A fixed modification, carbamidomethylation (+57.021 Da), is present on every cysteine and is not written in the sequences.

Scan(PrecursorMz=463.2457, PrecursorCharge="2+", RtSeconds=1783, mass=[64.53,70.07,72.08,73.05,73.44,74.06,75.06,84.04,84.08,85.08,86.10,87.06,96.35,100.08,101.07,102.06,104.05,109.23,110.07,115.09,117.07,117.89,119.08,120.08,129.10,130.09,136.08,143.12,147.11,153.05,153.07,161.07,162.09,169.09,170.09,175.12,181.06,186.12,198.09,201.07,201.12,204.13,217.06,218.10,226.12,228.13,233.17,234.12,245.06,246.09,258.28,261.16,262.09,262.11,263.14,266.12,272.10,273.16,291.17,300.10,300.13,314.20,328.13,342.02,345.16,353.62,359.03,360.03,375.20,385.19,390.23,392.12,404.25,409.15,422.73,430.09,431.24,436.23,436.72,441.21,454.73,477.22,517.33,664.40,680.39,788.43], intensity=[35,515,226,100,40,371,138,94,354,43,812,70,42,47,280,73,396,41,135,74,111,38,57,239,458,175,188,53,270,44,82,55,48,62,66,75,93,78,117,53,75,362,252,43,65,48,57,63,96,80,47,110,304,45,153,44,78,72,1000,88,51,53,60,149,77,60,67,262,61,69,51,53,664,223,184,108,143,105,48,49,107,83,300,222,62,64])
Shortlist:
1. M[Oxidation]NFIISGK (0.99)
Elemental formula: C41H68N10O12S; Precursor error: +3.2 ppm; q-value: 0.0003; Species: Anaerostipes caccae; Residues the ladder does not order: M1-N2
Ion assignments:
y1: 147.11
y2: 204.13
y3: 291.17
y4: 404.25
y5: 517.33
y6: 664.40
b2: 262.09
b3: 409.15
y1-H2O: 129.10
y1-NH3: 130.09
y2-H2O: 186.12
y3-H2O: 273.16
b2-CH4SO: 198.09
b2-NH3: 245.06
b3-CH4SO: 345.16
b3-NH3: 392.12
parent-CH4SO^2: 431.24
parent-NH3^2: 454.73
int IS: 201.12
int FI-CO: 233.17
int FI: 261.16
int NFI: 375.20
K-NH3 immonium: 84.08
L/I immonium: 86.10
N immonium: 87.06
M immonium: 104.05
F immonium: 120.08

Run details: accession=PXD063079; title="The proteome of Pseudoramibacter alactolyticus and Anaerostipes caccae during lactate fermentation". Species listed for the study: Anaerostipes caccae and Pseudoramibacter alactolyticus. Sample conditions: material: cells; time: mid-exponential phase. The proteins were cleaved with trypsin. Instrument: Q Exactive; fragmentation: HCD.